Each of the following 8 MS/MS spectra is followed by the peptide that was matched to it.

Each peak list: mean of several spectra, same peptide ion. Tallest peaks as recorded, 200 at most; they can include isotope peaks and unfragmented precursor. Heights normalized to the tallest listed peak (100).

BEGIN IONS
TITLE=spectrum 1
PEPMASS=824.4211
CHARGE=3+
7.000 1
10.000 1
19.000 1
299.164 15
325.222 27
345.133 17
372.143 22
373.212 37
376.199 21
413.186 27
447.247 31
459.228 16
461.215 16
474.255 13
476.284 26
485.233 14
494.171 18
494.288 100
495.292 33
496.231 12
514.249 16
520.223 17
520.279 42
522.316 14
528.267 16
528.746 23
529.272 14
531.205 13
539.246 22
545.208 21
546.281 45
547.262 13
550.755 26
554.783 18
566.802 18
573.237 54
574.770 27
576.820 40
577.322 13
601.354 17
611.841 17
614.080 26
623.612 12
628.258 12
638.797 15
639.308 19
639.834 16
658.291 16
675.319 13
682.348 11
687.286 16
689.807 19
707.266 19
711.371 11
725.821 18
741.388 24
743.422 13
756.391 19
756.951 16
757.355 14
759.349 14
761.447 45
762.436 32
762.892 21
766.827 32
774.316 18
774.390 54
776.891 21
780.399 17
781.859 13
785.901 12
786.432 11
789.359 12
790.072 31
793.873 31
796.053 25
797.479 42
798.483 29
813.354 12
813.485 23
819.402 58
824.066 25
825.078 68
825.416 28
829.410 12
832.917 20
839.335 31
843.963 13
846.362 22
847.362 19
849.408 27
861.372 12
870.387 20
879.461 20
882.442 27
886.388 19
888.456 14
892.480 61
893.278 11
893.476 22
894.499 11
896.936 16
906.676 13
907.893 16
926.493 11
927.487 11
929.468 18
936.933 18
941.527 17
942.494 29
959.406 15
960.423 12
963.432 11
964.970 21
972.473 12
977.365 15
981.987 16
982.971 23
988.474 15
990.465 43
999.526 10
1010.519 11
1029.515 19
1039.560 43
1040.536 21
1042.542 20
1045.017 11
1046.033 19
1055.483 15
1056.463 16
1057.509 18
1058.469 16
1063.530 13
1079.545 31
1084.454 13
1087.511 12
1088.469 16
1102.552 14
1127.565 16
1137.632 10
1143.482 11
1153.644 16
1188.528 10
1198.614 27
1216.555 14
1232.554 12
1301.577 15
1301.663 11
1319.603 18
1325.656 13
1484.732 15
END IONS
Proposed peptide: IPPSVPGIMFLSGGQSEVEATQNL
ID confidence: very likely
Next best: -
Calculated mass: 2470.2414 Da
Bond coverage: 10 of 23
Ions assigned: y5 = 546.281 | y6 = 675.319 | y7 = 774.390 | y9 = 990.465 | y12 = 1232.554 | y13 = 1319.603 | b5 = 494.288 | b8 = 761.447 | b9 = 892.480 | b10 = 1039.560 | y5-H2O = 528.267 | y6-NH3 = 658.291 | y7-H2O = 756.391 | y7-NH3 = 757.355 | y8-NH3 = 886.388 | y9-H2O = 972.473 | y13-H2O = 1301.577 | b5-H2O = 476.284 | b8-H2O = 743.422 | int. QSE = 345.133 | b5 13C = 495.292 | b9 13C = 893.476

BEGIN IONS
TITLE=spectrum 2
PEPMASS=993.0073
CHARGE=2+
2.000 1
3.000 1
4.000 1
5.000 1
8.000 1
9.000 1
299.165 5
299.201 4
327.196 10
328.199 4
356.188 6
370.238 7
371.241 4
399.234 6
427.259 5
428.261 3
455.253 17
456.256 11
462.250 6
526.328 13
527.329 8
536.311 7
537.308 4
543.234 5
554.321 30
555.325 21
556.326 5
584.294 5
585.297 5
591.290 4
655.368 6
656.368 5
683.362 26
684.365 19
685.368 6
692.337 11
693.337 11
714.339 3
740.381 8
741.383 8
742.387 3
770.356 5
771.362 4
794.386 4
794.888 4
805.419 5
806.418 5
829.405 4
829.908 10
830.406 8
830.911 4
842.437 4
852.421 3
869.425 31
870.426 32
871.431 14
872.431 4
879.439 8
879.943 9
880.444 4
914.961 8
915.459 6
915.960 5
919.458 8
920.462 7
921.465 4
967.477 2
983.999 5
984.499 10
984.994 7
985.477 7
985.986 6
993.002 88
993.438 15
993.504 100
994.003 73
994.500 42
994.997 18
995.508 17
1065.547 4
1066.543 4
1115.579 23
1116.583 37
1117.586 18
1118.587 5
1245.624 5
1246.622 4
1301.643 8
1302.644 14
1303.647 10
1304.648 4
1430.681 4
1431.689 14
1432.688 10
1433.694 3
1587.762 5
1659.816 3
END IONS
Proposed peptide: GVAVAGVEGEPVN[Deamidated]LTEDVTK
ID confidence: near certain
Next best: -
Calculated mass: 1984.0001 Da
Bond coverage: 14 of 19
Ions assigned: y4 = 462.250 | y5 = 591.290 | y6 = 692.337 | y7 = 805.419 | y10 = 1116.583 | y11 = 1245.624 | y12 = 1302.644 | y13 = 1431.689 | y15 = 1587.762 | y15 2+ = 794.386 | y16 2+ = 829.908 | y17 2+ = 879.439 | y18 2+ = 914.961 | b4 = 327.196 | b6 = 455.253 | b7 = 554.321 | b8 = 683.362 | b9 = 740.381 | b10 = 869.425 | b12 = 1065.547 | y17-H2O 2+ = 870.426 | b7-H2O = 536.311 | a4 = 299.201 | a6 = 427.259 | a7 = 526.328 | a8 = 655.368 | p-H2O 2+ = 983.999 | p-NH3 2+ = 984.499 | p 2+ = 993.002 | int. AVAG = 299.165 | b4 13C = 328.199 | b6 13C = 456.256 | a7 13C = 527.329 | b7-H2O 13C = 537.308 | b7 13C = 555.325 | b7 13C2 = 556.326 | a8 13C = 656.368 | b8 13C = 684.365 | b8 13C2 = 685.368 | y15 2+ 13C = 794.888 | y7 13C = 806.418 | y16 2+ 13C = 830.406 | y16 2+ 13C2 = 830.911 | y17 2+ 13C = 879.943 | y17 2+ 13C2 = 880.444 | y18 2+ 13C = 915.459 | y18 2+ 13C2 = 915.960 | p-NH3 2+ 13C = 984.994 | p 2+ 13C = 993.504 | p 2+ 13C2 = 994.003 | p 2+ 13C3 = 994.500 | b12 13C = 1066.543 | y10 13C = 1117.586 | y10 13C2 = 1118.587 | y11 13C = 1246.622 | y12 13C = 1303.647 | y12 13C2 = 1304.648 | y13 13C = 1432.688 | y13 13C2 = 1433.694

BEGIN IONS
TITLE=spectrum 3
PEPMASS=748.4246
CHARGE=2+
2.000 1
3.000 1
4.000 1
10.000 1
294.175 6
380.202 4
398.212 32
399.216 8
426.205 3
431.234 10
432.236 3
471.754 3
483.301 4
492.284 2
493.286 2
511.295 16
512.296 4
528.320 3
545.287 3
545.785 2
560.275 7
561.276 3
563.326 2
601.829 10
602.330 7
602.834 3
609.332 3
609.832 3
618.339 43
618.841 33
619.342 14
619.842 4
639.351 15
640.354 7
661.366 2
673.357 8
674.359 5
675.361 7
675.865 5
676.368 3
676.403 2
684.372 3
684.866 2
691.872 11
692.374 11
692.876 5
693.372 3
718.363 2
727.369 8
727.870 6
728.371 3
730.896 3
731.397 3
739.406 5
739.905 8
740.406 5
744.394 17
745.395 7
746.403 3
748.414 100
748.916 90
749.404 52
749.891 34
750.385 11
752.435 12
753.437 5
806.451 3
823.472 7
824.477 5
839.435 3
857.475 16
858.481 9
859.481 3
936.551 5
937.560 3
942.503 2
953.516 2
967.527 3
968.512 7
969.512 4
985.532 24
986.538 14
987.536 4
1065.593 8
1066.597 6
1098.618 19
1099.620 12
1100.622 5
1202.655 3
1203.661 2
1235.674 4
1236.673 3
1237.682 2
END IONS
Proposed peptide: LFHLQIALEHFK
ID confidence: near certain
Next best: -
Calculated mass: 1494.8347 Da
Bond coverage: 11 of 11
Ions assigned: y2 = 294.175 | y3 = 431.234 | y4 = 560.275 | y5 = 673.357 | y6 = 744.394 | y7 = 857.475 | y8 = 985.532 | y9 = 1098.618 | y10 = 1235.674 | y10 2+ = 618.339 | y11 2+ = 691.872 | b3 = 398.212 | b4 = 511.295 | b5 = 639.351 | b6 = 752.435 | b7 = 823.472 | b8 = 936.551 | b9 = 1065.593 | b10 = 1202.655 | b10 2+ = 601.829 | b11 2+ = 675.361 | y6-NH3 = 727.369 | y8-H2O = 967.527 | y8-NH3 = 968.512 | y10-H2O 2+ = 609.332 | y10-NH3 2+ = 609.832 | b3-H2O = 380.202 | b7-NH3 = 806.451 | a4 = 483.301 | p-H2O 2+ = 739.406 | p-NH3 2+ = 739.905 | p 2+ = 748.414 | int. HLQI = 492.284 | b3 13C = 399.216 | y3 13C = 432.236 | int. HLQI 13C = 493.286 | b4 13C = 512.296 | y4 13C = 561.276 | b10 2+ 13C = 602.330 | b10 2+ 13C2 = 602.834 | y10 2+ 13C = 618.841 | y10 2+ 13C2 = 619.342 | y10 2+ 13C3 = 619.842 | b5 13C = 640.354 | y5 13C = 674.359 | b11 2+ 13C = 675.865 | b11 2+ 13C2 = 676.368 | y11 2+ 13C = 692.374 | y11 2+ 13C2 = 692.876 | y11 2+ 13C3 = 693.372 | y6-NH3 13C = 728.371 | p-NH3 2+ 13C = 740.406 | y6 13C = 745.395 | y6 13C2 = 746.403 | p 2+ 13C = 748.916 | b6 13C = 753.437 | b7 13C = 824.477 | y7 13C = 858.481 | y7 13C2 = 859.481 | b8 13C = 937.560 | y8-NH3 13C = 969.512 | y8 13C = 986.538 | y8 13C2 = 987.536 | b9 13C = 1066.597 | y9 13C = 1099.620 | y9 13C2 = 1100.622 | b10 13C = 1203.661 | y10 13C = 1236.673 | y10 13C2 = 1237.682

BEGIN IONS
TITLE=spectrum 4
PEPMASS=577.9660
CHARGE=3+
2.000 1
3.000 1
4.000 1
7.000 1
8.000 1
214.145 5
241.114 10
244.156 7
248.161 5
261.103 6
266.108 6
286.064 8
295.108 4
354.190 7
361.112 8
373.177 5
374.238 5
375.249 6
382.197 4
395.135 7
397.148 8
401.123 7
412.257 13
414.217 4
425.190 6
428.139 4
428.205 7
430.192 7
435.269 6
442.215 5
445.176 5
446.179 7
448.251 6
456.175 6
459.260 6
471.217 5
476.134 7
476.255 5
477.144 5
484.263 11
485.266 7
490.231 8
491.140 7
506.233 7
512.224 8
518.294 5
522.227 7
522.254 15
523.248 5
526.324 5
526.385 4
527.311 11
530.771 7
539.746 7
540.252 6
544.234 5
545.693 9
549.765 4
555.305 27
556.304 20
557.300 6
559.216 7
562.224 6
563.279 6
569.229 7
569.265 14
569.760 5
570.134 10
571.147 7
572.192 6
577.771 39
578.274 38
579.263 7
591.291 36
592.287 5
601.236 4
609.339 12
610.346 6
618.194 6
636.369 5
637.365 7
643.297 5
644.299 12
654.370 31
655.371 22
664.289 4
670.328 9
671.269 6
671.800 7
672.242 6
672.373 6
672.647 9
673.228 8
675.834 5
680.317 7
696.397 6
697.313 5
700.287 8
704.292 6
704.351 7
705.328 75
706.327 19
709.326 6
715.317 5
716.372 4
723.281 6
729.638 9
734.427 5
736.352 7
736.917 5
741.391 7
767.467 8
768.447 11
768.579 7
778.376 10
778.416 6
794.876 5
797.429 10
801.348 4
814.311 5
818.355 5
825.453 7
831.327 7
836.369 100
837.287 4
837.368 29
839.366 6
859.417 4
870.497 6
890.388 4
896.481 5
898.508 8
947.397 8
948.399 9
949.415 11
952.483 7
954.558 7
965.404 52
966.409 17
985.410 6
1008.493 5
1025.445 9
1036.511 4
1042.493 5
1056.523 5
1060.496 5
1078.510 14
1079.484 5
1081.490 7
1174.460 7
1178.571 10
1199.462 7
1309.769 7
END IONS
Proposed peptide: ILEQAVLEMNDDLTK
ID confidence: near certain
Next best: -
Calculated mass: 1730.8761 Da
Bond coverage: 9 of 14
Ions assigned: y2 = 248.161 | y4 = 476.255 | y5 = 591.291 | y6 = 705.328 | y7 = 836.369 | y8 = 965.404 | y9 = 1078.510 | y9 2+ = 539.746 | b4 = 484.263 | b5 = 555.305 | b6 = 654.370 | b7 = 767.467 | b8 = 896.481 | y7-H2O = 818.355 | y8-H2O = 947.397 | y8-NH3 = 948.399 | y9-H2O = 1060.496 | y12-NH3 2+ = 680.317 | b6-H2O = 636.369 | a5 = 527.311 | int. MND = 361.112 | int. EQAV = 428.205 | int. LEQA = 442.215 | int. MNDD = 476.134 | b4 13C = 485.266 | y9 2+ 13C = 540.252 | b5 13C = 556.304 | b5 13C2 = 557.300 | y5 13C = 592.287 | b6 13C = 655.371 | y6 13C = 706.327 | y7 13C = 837.368 | y8 13C = 966.409

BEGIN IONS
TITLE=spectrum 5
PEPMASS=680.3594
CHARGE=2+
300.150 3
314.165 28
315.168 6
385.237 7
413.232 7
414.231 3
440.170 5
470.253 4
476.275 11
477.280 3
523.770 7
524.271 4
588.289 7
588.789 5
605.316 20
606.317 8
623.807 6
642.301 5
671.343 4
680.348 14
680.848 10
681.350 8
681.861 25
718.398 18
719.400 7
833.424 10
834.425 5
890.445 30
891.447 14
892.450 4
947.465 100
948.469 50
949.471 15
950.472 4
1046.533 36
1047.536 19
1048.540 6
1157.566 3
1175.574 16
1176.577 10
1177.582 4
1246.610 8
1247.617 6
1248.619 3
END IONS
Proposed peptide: IAEVGGDIESLTR
ID confidence: near certain
Next best: -
Calculated mass: 1358.7042 Da
Bond coverage: 9 of 12
Ions assigned: y4 = 476.275 | y5 = 605.316 | y6 = 718.398 | y7 = 833.424 | y8 = 890.445 | y9 = 947.465 | y10 = 1046.533 | y10 2+ = 523.770 | y11 = 1175.574 | y11 2+ = 588.289 | y12 = 1246.610 | y12 2+ = 623.807 | b3 = 314.165 | b4 = 413.232 | b5 = 470.253 | b7 = 642.301 | y11-H2O = 1157.566 | a4 = 385.237 | p-H2O 2+ = 671.343 | p 2+ = 680.348 | int. AEV = 300.150 | b3 13C = 315.168 | b4 13C = 414.231 | y4 13C = 477.280 | y10 2+ 13C = 524.271 | y11 2+ 13C = 588.789 | y5 13C = 606.317 | p 2+ 13C = 680.848 | p 2+ 13C2 = 681.350 | y6 13C = 719.400 | y7 13C = 834.425 | y8 13C = 891.447 | y8 13C2 = 892.450 | y9 13C = 948.469 | y9 13C2 = 949.471 | y9 13C3 = 950.472 | y10 13C = 1047.536 | y10 13C2 = 1048.540 | y11 13C = 1176.577 | y11 13C2 = 1177.582 | y12 13C = 1247.617 | y12 13C2 = 1248.619

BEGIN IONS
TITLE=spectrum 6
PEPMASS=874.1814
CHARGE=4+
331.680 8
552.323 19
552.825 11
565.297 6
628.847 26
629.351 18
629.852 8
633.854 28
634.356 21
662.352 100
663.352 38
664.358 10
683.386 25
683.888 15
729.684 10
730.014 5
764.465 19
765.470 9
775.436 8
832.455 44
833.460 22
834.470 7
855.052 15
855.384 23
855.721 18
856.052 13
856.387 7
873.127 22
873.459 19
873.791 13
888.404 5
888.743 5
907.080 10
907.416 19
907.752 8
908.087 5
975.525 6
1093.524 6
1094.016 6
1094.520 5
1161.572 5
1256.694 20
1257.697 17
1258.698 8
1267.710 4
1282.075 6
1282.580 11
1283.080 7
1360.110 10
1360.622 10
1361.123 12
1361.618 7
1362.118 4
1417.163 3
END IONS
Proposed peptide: IVDFFSHHPESLHMFTFLFDDVGIPLNYR
ID confidence: very likely
Next best: -
Calculated mass: 3492.6965 Da
Bond coverage: 7 of 28
Protein match: Catalase isozyme 1 (CAT1, P18122)
Ions assigned: y4 = 565.297 | y5 = 662.352 | y5 2+ = 331.680 | y6 = 775.436 | y7 = 832.455 | y10 = 1161.572 | b18 2+ = 1093.524 | b21 2+ = 1282.075 | b21 3+ = 855.052 | b23 2+ = 1360.110 | b23 3+ = 907.080 | y5 13C = 663.352 | y5 13C2 = 664.358 | y7 13C = 833.460 | y7 13C2 = 834.470 | b21 3+ 13C = 855.384 | b21 3+ 13C2 = 855.721 | b21 3+ 13C3 = 856.052 | b23 3+ 13C = 907.416 | b23 3+ 13C2 = 907.752 | b23 3+ 13C3 = 908.087 | b18 2+ 13C = 1094.016 | b18 2+ 13C2 = 1094.520 | b21 2+ 13C = 1282.580 | b21 2+ 13C2 = 1283.080 | b23 2+ 13C = 1360.622 | b23 2+ 13C2 = 1361.123 | b23 2+ 13C3 = 1361.618

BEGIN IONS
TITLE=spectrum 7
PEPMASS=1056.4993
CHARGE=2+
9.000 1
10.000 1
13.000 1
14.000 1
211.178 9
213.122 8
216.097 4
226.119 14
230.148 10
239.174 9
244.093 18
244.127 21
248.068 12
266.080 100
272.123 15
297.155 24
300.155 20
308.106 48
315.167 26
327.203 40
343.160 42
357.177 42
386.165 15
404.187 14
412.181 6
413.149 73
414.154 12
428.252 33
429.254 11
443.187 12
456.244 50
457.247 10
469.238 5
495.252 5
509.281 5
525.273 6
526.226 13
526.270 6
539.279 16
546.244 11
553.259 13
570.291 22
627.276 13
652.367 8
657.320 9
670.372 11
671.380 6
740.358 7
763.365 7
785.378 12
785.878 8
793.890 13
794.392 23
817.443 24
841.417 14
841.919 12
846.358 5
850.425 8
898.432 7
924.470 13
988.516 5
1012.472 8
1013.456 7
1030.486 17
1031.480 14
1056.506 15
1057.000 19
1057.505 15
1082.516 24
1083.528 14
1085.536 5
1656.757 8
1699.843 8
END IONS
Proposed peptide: IADGVNSTTGNPTKETLFC[Carbamidomethyl]S
ID confidence: near certain
Next best: -
Calculated mass: 2110.9841 Da
Bond coverage: 10 of 19
Ions assigned: y2 = 266.080 | y3 = 413.149 | y4 = 526.226 | y5 = 627.276 | y9 = 1082.516 | y15 = 1656.757 | b3 = 300.155 | b4 = 357.177 | b5 = 456.244 | b6 = 570.291 | b7 = 657.320 | b11 = 1030.486 | b16 2+ = 793.890 | b17 = 1699.843 | b17 2+ = 850.425 | y2-H2O = 248.068 | b6-NH3 = 553.259 | b8-H2O = 740.358 | b9-H2O = 841.417 | b10-H2O = 898.432 | b11-H2O = 1012.472 | b11-NH3 = 1013.456 | b16-NH3 2+ = 785.378 | a5 = 428.252 | p 2+ = 1056.506 | int. TK = 230.148 | int. ADG = 244.093 | int. DGV = 272.123 | int. FC[Carbamidomethyl] = 308.106 | int. PTK = 327.203 | int. ADGV = 343.160 | int. DGVN = 386.165 | int. PTKETL = 670.372 | y3 13C = 414.154 | a5 13C = 429.254 | b5 13C = 457.247 | int. PTKETL 13C = 671.380 | b16-NH3 2+ 13C = 785.878 | b16 2+ 13C = 794.392 | b11 13C = 1031.480 | p 2+ 13C = 1057.000 | p 2+ 13C2 = 1057.505 | y9 13C = 1083.528

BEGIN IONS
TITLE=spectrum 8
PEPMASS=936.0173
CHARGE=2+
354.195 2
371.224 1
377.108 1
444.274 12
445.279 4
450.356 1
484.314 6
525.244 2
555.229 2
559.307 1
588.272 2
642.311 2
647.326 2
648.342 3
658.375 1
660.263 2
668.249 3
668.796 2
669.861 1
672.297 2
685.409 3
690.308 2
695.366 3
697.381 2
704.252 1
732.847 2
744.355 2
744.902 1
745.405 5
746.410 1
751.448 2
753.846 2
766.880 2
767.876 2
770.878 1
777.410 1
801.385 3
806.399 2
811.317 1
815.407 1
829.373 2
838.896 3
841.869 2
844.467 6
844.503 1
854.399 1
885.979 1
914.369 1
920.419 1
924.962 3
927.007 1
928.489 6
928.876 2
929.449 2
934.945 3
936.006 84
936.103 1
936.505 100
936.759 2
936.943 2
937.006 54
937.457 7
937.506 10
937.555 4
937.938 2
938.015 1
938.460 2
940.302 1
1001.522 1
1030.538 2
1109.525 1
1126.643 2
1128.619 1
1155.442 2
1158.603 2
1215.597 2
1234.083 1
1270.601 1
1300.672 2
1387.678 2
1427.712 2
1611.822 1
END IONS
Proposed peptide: KELLTQQWVSVDPSIK
ID confidence: near certain
Next best: -
Calculated mass: 1870.0200 Da
Bond coverage: 10 of 15
Ions assigned: y4 = 444.274 | y5 = 559.307 | y6 = 658.375 | y7 = 745.405 | y8 = 844.467 | y9 = 1030.538 | y10 = 1158.603 | y12 = 1387.678 | b3 = 371.224 | b4 = 484.314 | b9 = 1126.643 | b12 = 1427.712 | b14 = 1611.822 | b14 2+ = 806.399 | b3-NH3 = 354.195 | b11-NH3 2+ = 648.342 | p-H2O 2+ = 927.007 | p 2+ = 936.006 | y4 13C = 445.279 | y7 13C = 746.410 | p 2+ 13C = 936.505 | p 2+ 13C2 = 937.006 | p 2+ 13C3 = 937.506

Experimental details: The biological source of the sample is Zea mays. The method of fragmentation was CID.